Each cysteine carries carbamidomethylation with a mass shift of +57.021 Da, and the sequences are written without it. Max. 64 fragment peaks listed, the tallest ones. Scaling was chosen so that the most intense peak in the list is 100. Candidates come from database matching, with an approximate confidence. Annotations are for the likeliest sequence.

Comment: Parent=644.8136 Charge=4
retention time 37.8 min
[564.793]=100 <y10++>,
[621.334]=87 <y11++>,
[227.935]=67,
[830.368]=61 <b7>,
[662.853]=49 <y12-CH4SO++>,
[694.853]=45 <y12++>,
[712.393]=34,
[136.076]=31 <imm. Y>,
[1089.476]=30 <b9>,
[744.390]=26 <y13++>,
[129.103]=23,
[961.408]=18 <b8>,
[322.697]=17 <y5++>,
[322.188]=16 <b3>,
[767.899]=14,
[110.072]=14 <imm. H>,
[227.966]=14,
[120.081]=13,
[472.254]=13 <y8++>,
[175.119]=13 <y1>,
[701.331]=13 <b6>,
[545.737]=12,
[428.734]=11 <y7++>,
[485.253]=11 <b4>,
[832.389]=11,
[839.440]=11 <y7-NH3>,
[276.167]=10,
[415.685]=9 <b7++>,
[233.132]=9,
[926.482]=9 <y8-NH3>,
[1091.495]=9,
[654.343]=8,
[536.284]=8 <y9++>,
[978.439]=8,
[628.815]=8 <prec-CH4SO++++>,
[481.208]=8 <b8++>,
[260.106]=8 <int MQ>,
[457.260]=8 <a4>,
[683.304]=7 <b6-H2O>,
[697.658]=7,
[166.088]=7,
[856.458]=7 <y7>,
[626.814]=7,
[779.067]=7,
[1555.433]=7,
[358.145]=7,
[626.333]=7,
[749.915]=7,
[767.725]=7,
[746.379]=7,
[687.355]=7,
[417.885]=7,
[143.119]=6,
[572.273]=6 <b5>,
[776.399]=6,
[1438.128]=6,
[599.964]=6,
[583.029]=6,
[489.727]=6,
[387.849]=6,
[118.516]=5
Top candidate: LAHYSEEMQVM[Oxidation]LGQSPDELRAR - high
Modifications: oxidation on M11
Formula: C108H174N32O37S2
Theoretical neutral mass: 2575.2159 Da
Explained intensity: 64%
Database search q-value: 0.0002
Organism: Heterocephalus glaber
Neutral mass: 2575.225 Da
Residues whose order the peaks leave open: L1-H3, P16-D17, E18-A21

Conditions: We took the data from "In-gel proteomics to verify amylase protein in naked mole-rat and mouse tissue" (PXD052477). The study's record names Mus musculus and Heterocephalus glaber. Protease used: trypsin. The mass spectrometer used was Orbitrap Exploris 480, with HCD as the fragmentation method.